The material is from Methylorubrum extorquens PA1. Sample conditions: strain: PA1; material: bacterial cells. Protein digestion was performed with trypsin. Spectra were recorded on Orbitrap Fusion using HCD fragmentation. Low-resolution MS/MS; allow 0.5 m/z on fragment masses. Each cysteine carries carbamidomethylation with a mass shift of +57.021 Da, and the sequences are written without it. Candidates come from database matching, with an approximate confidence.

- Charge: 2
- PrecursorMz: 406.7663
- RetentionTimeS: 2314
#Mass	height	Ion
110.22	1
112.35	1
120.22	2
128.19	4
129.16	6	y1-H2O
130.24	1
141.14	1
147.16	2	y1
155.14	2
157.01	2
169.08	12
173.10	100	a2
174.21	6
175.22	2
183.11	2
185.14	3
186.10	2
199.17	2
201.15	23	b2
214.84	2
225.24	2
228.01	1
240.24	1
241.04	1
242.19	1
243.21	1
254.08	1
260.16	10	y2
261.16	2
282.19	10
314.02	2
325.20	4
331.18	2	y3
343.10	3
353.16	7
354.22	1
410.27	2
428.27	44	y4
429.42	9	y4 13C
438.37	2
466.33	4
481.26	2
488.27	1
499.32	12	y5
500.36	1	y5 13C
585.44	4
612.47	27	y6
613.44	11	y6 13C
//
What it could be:
* TVLAPALK [almost certain, 99%]
Mods: none; Precursor error: +1.6 ppm; Explained intensity: 72%; Backbone bonds with an ion: 6 of 7; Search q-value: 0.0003; Source protein: Inositol-3-phosphate synthase (BK022_13930, A0A1S1P4I2); Residues: 235-242; Observed mass: 811.518 Da; Order not shown by the fragments: T1-V2